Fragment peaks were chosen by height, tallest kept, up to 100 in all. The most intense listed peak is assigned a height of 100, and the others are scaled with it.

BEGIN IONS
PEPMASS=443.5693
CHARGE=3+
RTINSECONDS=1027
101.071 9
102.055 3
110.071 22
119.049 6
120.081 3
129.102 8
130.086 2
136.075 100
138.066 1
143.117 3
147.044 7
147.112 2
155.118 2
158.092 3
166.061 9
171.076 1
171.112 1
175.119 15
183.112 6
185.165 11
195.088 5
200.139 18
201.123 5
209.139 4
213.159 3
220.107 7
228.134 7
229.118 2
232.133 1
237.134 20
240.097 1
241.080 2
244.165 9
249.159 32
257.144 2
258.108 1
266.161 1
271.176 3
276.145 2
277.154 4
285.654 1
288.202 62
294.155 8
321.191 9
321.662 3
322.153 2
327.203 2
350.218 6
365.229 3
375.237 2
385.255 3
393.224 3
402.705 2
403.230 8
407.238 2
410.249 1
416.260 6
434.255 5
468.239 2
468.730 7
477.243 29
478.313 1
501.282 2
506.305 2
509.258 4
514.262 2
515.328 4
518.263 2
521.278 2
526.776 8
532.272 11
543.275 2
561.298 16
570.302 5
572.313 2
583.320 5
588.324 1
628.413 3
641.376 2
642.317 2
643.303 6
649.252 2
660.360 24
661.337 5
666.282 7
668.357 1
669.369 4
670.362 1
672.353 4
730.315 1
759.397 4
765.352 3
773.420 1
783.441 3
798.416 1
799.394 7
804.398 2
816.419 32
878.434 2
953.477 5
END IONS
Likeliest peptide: YIVHGVQEDLR
Assignment confidence: 0.99
Modified residues: none
Precursor mass error: -1.8 ppm
Backbone bonds with an ion: 10 of 10
Peak assignments: {"136.08": "imm Y", "288.20": "y(2)", "249.16": "a(2)", "816.42": "y(7)", "477.24": "y(8)²⁺", "110.07": "imm H", "237.13": "int. VH", "200.14": "int. VQ-CO", "175.12": "y(1)", "532.27": "y(4)", "185.17": "int. IV-CO", "101.07": "imm Q", "294.16": "int. VHG", "526.78": "y(9)²⁺", "403.23": "y(3)", "228.13": "int. VQ", "799.39": "y(7)-NH3", "468.73": "y(8)-NH3²⁺", "350.22": "int. IVH", "643.30": "y(5)-NH3", "583.32": "y(10)²⁺", "195.09": "int. HG", "953.48": "y(8)", "570.30": "b(5)", "201.12": "int. DL-CO", "669.37": "b(6)", "209.14": "int. VH-CO", "277.15": "b(2)", "759.40": "y(6)", "158.09": "y(1)-NH3", "102.06": "imm E", "271.18": "y(2)-NH3", "213.16": "int. IV", "393.22": "int. VHGV", "321.66": "y(5)-H2O²⁺", "518.26": "y(9)-NH3²⁺", "229.12": "int. DL", "407.24": "int. IVHG", "468.24": "y(8)-H2O²⁺", "257.14": "b(4)²⁺", "322.15": "y(5)-NH3²⁺", "514.26": "y(4)-H2O", "641.38": "a(6)", "642.32": "y(5)-H2O", "798.42": "y(7)-H2O", "258.11": "int. QE", "285.65": "b(5)²⁺", "240.10": "int. QE-H2O"}

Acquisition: Source species: Homo sapiens. Experimental condition: run type: fraction series; strain: Hep3B; material: cells; health: hepatocellular carcinoma; method: Q Exactive, data-dependent LC-MS/MS; fraction: fraction 24. Ion dissociation was performed by HCD.